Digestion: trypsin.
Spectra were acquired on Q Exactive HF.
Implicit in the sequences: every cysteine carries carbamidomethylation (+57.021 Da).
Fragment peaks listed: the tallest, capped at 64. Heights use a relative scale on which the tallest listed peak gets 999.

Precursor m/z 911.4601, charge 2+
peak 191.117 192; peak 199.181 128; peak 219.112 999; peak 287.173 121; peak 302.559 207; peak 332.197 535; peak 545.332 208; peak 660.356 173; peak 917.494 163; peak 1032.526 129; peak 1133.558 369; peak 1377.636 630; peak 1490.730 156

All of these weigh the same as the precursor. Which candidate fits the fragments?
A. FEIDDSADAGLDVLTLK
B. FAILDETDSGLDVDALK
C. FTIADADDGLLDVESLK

FAILDETDSGLDVDALK (B). Ion matches (b and y): 0 for A, 9 for B and 0 for C.

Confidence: confident
Fragment assignments: a2+ at 191.12; b2+ at 219.11; b3+ at 332.20; y5+ at 545.33; y6+ at 660.36; y9+ at 917.49; y10+ at 1032.53; y11+ at 1133.56; y13+ at 1377.64; y14+ at 1490.73